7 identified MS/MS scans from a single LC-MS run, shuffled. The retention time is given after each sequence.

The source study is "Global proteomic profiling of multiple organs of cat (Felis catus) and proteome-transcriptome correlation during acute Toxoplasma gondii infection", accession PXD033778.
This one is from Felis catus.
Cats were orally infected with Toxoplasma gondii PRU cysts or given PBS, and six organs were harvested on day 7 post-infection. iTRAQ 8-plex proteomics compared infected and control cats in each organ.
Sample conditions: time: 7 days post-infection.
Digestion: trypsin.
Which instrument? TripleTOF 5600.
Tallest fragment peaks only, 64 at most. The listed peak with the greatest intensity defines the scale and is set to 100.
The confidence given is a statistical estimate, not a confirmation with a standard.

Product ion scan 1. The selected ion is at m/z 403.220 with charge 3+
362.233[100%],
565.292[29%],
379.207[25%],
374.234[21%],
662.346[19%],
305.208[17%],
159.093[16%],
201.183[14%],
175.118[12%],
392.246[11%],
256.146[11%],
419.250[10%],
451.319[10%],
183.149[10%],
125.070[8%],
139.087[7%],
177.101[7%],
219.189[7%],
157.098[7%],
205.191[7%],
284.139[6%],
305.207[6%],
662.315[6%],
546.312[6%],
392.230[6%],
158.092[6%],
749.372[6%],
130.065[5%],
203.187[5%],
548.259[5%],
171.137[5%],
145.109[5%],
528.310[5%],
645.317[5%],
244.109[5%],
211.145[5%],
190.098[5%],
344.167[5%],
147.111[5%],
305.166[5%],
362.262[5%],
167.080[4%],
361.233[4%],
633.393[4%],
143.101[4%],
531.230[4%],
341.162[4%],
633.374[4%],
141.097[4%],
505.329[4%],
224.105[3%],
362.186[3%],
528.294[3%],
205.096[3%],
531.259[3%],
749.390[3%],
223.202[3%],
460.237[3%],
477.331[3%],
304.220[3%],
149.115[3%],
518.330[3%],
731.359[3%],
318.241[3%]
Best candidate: [+304.2054]-GPSPWGFR (0.99)
Fragment annotation:
362.233[100%] = b1+,
565.292[29%] = y4+,
379.207[25%] = y3+,
374.234[21%] = ?,
662.346[19%] = y5+,
305.208[17%] = ?,
159.093[16%] = immonium W,
201.183[14%] = ?,
175.118[12%] = y1+,
392.246[11%] = ?,
256.146[11%] = ?,
419.250[10%] = ?,
451.319[10%] = ?,
183.149[10%] = ?,
125.070[8%] = ?,
139.087[7%] = ?,
177.101[7%] = GF-CO internal,
219.189[7%] = ?,
157.098[7%] = ?,
205.191[7%] = ?,
284.139[6%] = PW internal,
305.207[6%] = ?,
662.315[6%] = ?,
546.312[6%] = b3+,
392.230[6%] = ?,
158.092[6%] = y1-NH3+,
749.372[6%] = y6+,
130.065[5%] = ?,
203.187[5%] = ?,
548.259[5%] = y4-NH3+,
171.137[5%] = ?,
145.109[5%] = ?,
528.310[5%] = b3-H2O+,
645.317[5%] = y5-NH3+,
244.109[5%] = WG internal,
211.145[5%] = ?,
190.098[5%] = ?,
344.167[5%] = ?,
147.111[5%] = ?,
305.166[5%] = ?,
362.262[5%] = ?,
167.080[4%] = ?,
361.233[4%] = ?,
633.393[4%] = ?,
143.101[4%] = ?,
531.230[4%] = ?,
341.162[4%] = PWG internal,
633.374[4%] = ?,
141.097[4%] = ?,
505.329[4%] = ?,
224.105[3%] = ?,
362.186[3%] = y3-NH3+,
528.294[3%] = ?,
205.096[3%] = GF internal,
531.259[3%] = ?,
749.390[3%] = ?,
223.202[3%] = ?,
460.237[3%] = ?,
477.331[3%] = ?,
304.220[3%] = ?,
149.115[3%] = ?,
518.330[3%] = ?,
731.359[3%] = y6-H2O+,
318.241[3%] = ?
Elution time: 31.5 minutes

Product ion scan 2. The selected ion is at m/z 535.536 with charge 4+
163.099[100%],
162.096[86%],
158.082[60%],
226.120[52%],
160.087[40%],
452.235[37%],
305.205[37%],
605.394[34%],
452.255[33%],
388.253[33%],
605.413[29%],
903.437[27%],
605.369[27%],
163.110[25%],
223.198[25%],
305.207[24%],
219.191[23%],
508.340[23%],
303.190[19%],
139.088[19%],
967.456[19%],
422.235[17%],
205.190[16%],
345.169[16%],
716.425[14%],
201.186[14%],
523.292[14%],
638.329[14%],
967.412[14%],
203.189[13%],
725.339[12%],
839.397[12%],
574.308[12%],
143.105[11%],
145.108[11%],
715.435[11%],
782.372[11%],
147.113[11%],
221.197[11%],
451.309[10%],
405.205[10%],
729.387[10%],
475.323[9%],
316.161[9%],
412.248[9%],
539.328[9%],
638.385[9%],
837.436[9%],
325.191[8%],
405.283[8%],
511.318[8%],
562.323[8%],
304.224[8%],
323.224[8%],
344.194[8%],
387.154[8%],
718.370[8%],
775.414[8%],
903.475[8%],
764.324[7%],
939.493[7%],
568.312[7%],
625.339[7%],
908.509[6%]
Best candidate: [+304.2054]-M[+15.9949]ADSGGQPQLTQPGK[+304.2054] (0.99)
Fragment annotation:
163.099[100%] = ?,
162.096[86%] = ?,
158.082[60%] = ?,
226.120[52%] = ?,
160.087[40%] = ?,
452.235[37%] = ?,
305.205[37%] = ?,
605.394[34%] = y3+,
452.255[33%] = b1+,
388.253[33%] = ?,
605.413[29%] = ?,
903.437[27%] = ?,
605.369[27%] = ?,
163.110[25%] = ?,
223.198[25%] = ?,
305.207[24%] = ?,
219.191[23%] = ?,
508.340[23%] = y2+,
303.190[19%] = ?,
139.088[19%] = ?,
967.456[19%] = b7+,
422.235[17%] = ?,
205.190[16%] = ?,
345.169[16%] = ?,
716.425[14%] = y4-NH3+,
201.186[14%] = ?,
523.292[14%] = b2+,
638.329[14%] = b3+,
967.412[14%] = ?,
203.189[13%] = ?,
725.339[12%] = b4+,
839.397[12%] = b6+,
574.308[12%] = ?,
143.105[11%] = ?,
145.108[11%] = ?,
715.435[11%] = ?,
782.372[11%] = b5+,
147.113[11%] = ?,
221.197[11%] = ?,
451.309[10%] = y1+,
405.205[10%] = ?,
729.387[10%] = ?,
475.323[9%] = ?,
316.161[9%] = ?,
412.248[9%] = ?,
539.328[9%] = ?,
638.385[9%] = ?,
837.436[9%] = ?,
325.191[8%] = ?,
405.283[8%] = ?,
511.318[8%] = ?,
562.323[8%] = ?,
304.224[8%] = ?,
323.224[8%] = ?,
344.194[8%] = ?,
387.154[8%] = ?,
718.370[8%] = b5-CH4SO+,
775.414[8%] = ?,
903.475[8%] = ?,
764.324[7%] = ?,
939.493[7%] = ?,
568.312[7%] = ?,
625.339[7%] = ?,
908.509[6%] = ?
Elution time: 18.7 minutes

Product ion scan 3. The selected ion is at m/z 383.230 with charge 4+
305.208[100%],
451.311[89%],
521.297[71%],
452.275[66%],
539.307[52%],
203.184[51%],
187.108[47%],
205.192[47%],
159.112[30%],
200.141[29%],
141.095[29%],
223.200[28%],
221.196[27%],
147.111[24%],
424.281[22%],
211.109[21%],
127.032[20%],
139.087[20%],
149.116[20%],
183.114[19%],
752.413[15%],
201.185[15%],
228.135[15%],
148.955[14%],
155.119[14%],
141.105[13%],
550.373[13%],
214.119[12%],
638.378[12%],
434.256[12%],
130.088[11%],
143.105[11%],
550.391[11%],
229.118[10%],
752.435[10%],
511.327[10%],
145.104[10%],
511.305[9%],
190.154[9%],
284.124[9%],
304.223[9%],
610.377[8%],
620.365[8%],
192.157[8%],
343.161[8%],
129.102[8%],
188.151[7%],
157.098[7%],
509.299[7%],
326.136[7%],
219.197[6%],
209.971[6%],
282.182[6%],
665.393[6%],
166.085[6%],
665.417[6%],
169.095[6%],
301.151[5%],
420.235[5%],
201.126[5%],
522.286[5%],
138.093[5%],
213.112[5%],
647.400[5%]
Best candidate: [+304.2054]-FSVNLDVK[+304.2054] (0.99)
Fragment annotation:
305.208[100%] = ?,
451.311[89%] = y1+,
521.297[71%] = b2-H2O+,
452.275[66%] = b1+,
539.307[52%] = b2+,
203.184[51%] = ?,
187.108[47%] = ?,
205.192[47%] = ?,
159.112[30%] = ?,
200.141[29%] = ?,
141.095[29%] = ?,
223.200[28%] = ?,
221.196[27%] = ?,
147.111[24%] = ?,
424.281[22%] = a1+,
211.109[21%] = ?,
127.032[20%] = ?,
139.087[20%] = ?,
149.116[20%] = ?,
183.114[19%] = ?,
752.413[15%] = ?,
201.185[15%] = ?,
228.135[15%] = ?,
148.955[14%] = ?,
155.119[14%] = ?,
141.105[13%] = ?,
550.373[13%] = ?,
214.119[12%] = ?,
638.378[12%] = b3+,
434.256[12%] = ?,
130.088[11%] = ?,
143.105[11%] = ?,
550.391[11%] = y2+,
229.118[10%] = ?,
752.435[10%] = b4+,
511.327[10%] = a2+,
145.104[10%] = ?,
511.305[9%] = ?,
190.154[9%] = ?,
284.124[9%] = ?,
304.223[9%] = ?,
610.377[8%] = a3+,
620.365[8%] = b3-H2O+,
192.157[8%] = ?,
343.161[8%] = NLD internal,
129.102[8%] = ?,
188.151[7%] = ?,
157.098[7%] = ?,
509.299[7%] = ?,
326.136[7%] = ?,
219.197[6%] = ?,
209.971[6%] = ?,
282.182[6%] = ?,
665.393[6%] = ?,
166.085[6%] = ?,
665.417[6%] = y3+,
169.095[6%] = ?,
301.151[5%] = SVN internal,
420.235[5%] = ?,
201.126[5%] = ?,
522.286[5%] = ?,
138.093[5%] = ?,
213.112[5%] = ?,
647.400[5%] = y3-H2O+
Elution time: 34.3 minutes

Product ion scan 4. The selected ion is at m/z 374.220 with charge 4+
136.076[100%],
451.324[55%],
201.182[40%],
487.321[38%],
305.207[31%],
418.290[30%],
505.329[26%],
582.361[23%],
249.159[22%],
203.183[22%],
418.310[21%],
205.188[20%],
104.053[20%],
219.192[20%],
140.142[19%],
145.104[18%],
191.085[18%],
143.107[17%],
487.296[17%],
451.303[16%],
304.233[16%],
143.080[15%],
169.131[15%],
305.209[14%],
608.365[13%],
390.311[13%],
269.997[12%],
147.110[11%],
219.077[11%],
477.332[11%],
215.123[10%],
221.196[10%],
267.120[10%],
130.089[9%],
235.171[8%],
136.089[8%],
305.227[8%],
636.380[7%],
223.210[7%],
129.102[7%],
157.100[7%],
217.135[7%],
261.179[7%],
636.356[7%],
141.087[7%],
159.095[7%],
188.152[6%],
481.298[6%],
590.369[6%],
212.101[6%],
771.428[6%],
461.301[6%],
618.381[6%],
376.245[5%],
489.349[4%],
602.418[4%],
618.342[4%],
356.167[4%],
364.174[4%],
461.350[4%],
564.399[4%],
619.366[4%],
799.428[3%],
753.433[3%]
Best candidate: [+304.2054]-LSMYLMK[+304.2054] (0.99)
Fragment annotation:
136.076[100%] = immonium Y,
451.324[55%] = y1+,
201.182[40%] = ?,
487.321[38%] = b2-H2O+,
305.207[31%] = ?,
418.290[30%] = b1+,
505.329[26%] = b2+,
582.361[23%] = y2+,
249.159[22%] = ?,
203.183[22%] = ?,
418.310[21%] = ?,
205.188[20%] = ?,
104.053[20%] = immonium M,
219.192[20%] = ?,
140.142[19%] = ?,
145.104[18%] = ?,
191.085[18%] = ?,
143.107[17%] = ?,
487.296[17%] = ?,
451.303[16%] = ?,
304.233[16%] = ?,
143.080[15%] = ?,
169.131[15%] = ?,
305.209[14%] = ?,
608.365[13%] = a3+,
390.311[13%] = ?,
269.997[12%] = ?,
147.110[11%] = ?,
219.077[11%] = ?,
477.332[11%] = a2+,
215.123[10%] = ?,
221.196[10%] = ?,
267.120[10%] = ?,
130.089[9%] = ?,
235.171[8%] = ?,
136.089[8%] = ?,
305.227[8%] = ?,
636.380[7%] = b3+,
223.210[7%] = ?,
129.102[7%] = ?,
157.100[7%] = ?,
217.135[7%] = ?,
261.179[7%] = ?,
636.356[7%] = ?,
141.087[7%] = ?,
159.095[7%] = ?,
188.152[6%] = ?,
481.298[6%] = ?,
590.369[6%] = ?,
212.101[6%] = ?,
771.428[6%] = ?,
461.301[6%] = ?,
618.381[6%] = ?,
376.245[5%] = ?,
489.349[4%] = ?,
602.418[4%] = ?,
618.342[4%] = ?,
356.167[4%] = ?,
364.174[4%] = ?,
461.350[4%] = ?,
564.399[4%] = ?,
619.366[4%] = ?,
799.428[3%] = b4+,
753.433[3%] = ?
Elution time: 40.9 minutes

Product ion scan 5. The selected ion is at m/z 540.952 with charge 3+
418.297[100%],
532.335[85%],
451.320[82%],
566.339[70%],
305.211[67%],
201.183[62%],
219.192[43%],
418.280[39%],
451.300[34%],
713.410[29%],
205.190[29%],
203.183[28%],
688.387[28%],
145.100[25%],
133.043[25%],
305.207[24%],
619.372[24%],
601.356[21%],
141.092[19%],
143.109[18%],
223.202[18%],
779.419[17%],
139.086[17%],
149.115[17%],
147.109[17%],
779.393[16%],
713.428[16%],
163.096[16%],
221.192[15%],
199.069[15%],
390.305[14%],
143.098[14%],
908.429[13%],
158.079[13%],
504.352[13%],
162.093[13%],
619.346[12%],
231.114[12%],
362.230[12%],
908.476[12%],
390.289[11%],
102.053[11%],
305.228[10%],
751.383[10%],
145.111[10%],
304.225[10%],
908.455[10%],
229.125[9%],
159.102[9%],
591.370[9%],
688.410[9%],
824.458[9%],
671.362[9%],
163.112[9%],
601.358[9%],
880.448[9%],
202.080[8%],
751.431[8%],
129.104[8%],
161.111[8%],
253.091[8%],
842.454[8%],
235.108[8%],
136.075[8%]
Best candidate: [+304.2054]-INSC[+57.0215]EFDK[+304.2054] (0.99)
Fragment annotation:
418.297[100%] = b1+,
532.335[85%] = b2+,
451.320[82%] = y1+,
566.339[70%] = y2+,
305.211[67%] = tag ion,
201.183[62%] = ?,
219.192[43%] = ?,
418.280[39%] = ?,
451.300[34%] = ?,
713.410[29%] = y3+,
205.190[29%] = ?,
203.183[28%] = ?,
688.387[28%] = ?,
145.100[25%] = ?,
133.043[25%] = immonium C(cam),
305.207[24%] = ?,
619.372[24%] = b3+,
601.356[21%] = ?,
141.092[19%] = ?,
143.109[18%] = ?,
223.202[18%] = ?,
779.419[17%] = ?,
139.086[17%] = ?,
149.115[17%] = ?,
147.109[17%] = ?,
779.393[16%] = b4+,
713.428[16%] = ?,
163.096[16%] = ?,
221.192[15%] = ?,
199.069[15%] = ?,
390.305[14%] = a1+,
143.098[14%] = ?,
908.429[13%] = ?,
158.079[13%] = ?,
504.352[13%] = a2+,
162.093[13%] = ?,
619.346[12%] = ?,
231.114[12%] = ?,
362.230[12%] = ?,
908.476[12%] = ?,
390.289[11%] = ?,
102.053[11%] = immonium E,
305.228[10%] = ?,
751.383[10%] = ?,
145.111[10%] = ?,
304.225[10%] = ?,
908.455[10%] = b5+,
229.125[9%] = ?,
159.102[9%] = ?,
591.370[9%] = a3+,
688.410[9%] = ?,
824.458[9%] = y4-H2O+,
671.362[9%] = ?,
163.112[9%] = ?,
601.358[9%] = b3-H2O+,
880.448[9%] = a5+,
202.080[8%] = ?,
751.431[8%] = ?,
129.104[8%] = ?,
161.111[8%] = ?,
253.091[8%] = ?,
842.454[8%] = y4+,
235.108[8%] = ?,
136.075[8%] = ?
Elution time: 26.0 minutes

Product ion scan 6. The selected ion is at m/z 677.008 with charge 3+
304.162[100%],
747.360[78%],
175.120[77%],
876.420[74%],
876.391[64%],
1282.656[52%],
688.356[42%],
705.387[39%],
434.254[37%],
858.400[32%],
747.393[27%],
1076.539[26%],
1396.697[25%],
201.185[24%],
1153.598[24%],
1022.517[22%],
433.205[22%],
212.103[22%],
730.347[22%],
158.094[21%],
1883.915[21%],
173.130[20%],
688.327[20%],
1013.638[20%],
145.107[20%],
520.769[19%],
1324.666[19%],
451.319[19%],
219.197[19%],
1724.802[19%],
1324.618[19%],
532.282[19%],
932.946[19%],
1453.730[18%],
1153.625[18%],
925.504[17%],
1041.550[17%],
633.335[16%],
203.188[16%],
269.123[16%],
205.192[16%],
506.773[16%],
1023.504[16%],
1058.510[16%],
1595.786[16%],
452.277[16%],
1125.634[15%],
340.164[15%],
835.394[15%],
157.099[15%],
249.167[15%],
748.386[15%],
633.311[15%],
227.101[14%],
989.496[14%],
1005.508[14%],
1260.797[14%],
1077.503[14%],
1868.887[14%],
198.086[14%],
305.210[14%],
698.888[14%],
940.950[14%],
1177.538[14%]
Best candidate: [+304.2054]-ERDFTSLENTVEER (0.99)
Fragment annotation:
304.162[100%] = y2+,
747.360[78%] = y6+,
175.120[77%] = y1+,
876.420[74%] = y7+,
876.391[64%] = ?,
1282.656[52%] = b8+,
688.356[42%] = b3-NH3+,
705.387[39%] = b3+,
434.254[37%] = b1+,
858.400[32%] = y7-H2O+,
747.393[27%] = ?,
1076.539[26%] = y9+,
1396.697[25%] = b9+,
201.185[24%] = ?,
1153.598[24%] = ?,
1022.517[22%] = b6-H2O+,
433.205[22%] = y3+,
212.103[22%] = ?,
730.347[22%] = y6-NH3+,
158.094[21%] = y1-NH3+,
1883.915[21%] = ?,
173.130[20%] = ?,
688.327[20%] = ?,
1013.638[20%] = ?,
145.107[20%] = ?,
520.769[19%] = b6++,
1324.666[19%] = ?,
451.319[19%] = ?,
219.197[19%] = ?,
1724.802[19%] = ?,
1324.618[19%] = y11+,
532.282[19%] = y4+,
932.946[19%] = ?,
1453.730[18%] = ?,
1153.625[18%] = b7+,
925.504[17%] = ?,
1041.550[17%] = ?,
633.335[16%] = ?,
203.188[16%] = ?,
269.123[16%] = ?,
205.192[16%] = ?,
506.773[16%] = ?,
1023.504[16%] = b6-NH3+,
1058.510[16%] = y9-H2O+,
1595.786[16%] = y13+,
452.277[16%] = ?,
1125.634[15%] = ?,
340.164[15%] = ?,
835.394[15%] = ?,
157.099[15%] = ?,
249.167[15%] = ?,
748.386[15%] = ?,
633.311[15%] = y5+,
227.101[14%] = ?,
989.496[14%] = y8+,
1005.508[14%] = ?,
1260.797[14%] = ?,
1077.503[14%] = ?,
1868.887[14%] = ?,
198.086[14%] = ?,
305.210[14%] = ?,
698.888[14%] = ?,
940.950[14%] = ?,
1177.538[14%] = ?
Elution time: 32.4 minutes

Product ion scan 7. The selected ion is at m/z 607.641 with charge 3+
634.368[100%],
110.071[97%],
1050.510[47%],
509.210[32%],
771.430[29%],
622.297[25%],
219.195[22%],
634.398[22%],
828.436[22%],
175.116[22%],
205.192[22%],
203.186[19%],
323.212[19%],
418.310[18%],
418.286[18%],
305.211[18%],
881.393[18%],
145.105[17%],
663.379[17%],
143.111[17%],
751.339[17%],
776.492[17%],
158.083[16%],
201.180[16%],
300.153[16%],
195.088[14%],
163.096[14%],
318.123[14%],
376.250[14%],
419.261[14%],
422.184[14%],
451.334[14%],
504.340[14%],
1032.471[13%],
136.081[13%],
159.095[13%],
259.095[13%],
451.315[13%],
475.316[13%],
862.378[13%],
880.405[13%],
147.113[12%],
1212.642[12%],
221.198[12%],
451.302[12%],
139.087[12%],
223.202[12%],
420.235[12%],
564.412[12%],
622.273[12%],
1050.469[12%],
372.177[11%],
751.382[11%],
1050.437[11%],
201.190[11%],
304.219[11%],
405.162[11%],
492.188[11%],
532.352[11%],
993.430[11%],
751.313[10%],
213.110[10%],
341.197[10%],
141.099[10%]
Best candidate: [+304.2054]-LTDHGLEEISSC[+57.0215]R (0.99)
Fragment annotation:
634.368[100%] = b3+,
110.071[97%] = immonium H,
1050.510[47%] = ?,
509.210[32%] = y4+,
771.430[29%] = b4+,
622.297[25%] = y5+,
219.195[22%] = ?,
634.398[22%] = ?,
828.436[22%] = b5+,
175.116[22%] = y1+,
205.192[22%] = ?,
203.186[19%] = ?,
323.212[19%] = ?,
418.310[18%] = ?,
418.286[18%] = b1+,
305.211[18%] = tag ion,
881.393[18%] = ?,
145.105[17%] = ?,
663.379[17%] = ?,
143.111[17%] = ?,
751.339[17%] = y6+,
776.492[17%] = ?,
158.083[16%] = ?,
201.180[16%] = ?,
300.153[16%] = GLE internal,
195.088[14%] = ?,
163.096[14%] = ?,
318.123[14%] = y2-NH3+,
376.250[14%] = ?,
419.261[14%] = ?,
422.184[14%] = y3+,
451.334[14%] = ?,
504.340[14%] = ?,
1032.471[13%] = y9-H2O+,
136.081[13%] = ?,
159.095[13%] = ?,
259.095[13%] = ?,
451.315[13%] = ?,
475.316[13%] = ?,
862.378[13%] = y7-H2O+,
880.405[13%] = ?,
147.113[12%] = ?,
1212.642[12%] = ?,
221.198[12%] = ?,
451.302[12%] = ?,
139.087[12%] = ?,
223.202[12%] = ?,
420.235[12%] = ?,
564.412[12%] = ?,
622.273[12%] = ?,
1050.469[12%] = y9+,
372.177[11%] = LEE internal,
751.382[11%] = ?,
1050.437[11%] = ?,
201.190[11%] = ?,
304.219[11%] = ?,
405.162[11%] = y3-NH3+,
492.188[11%] = y4-NH3+,
532.352[11%] = ?,
993.430[11%] = ?,
751.313[10%] = ?,
213.110[10%] = ?,
341.197[10%] = ?,
141.099[10%] = ?
Elution time: 28.2 minutes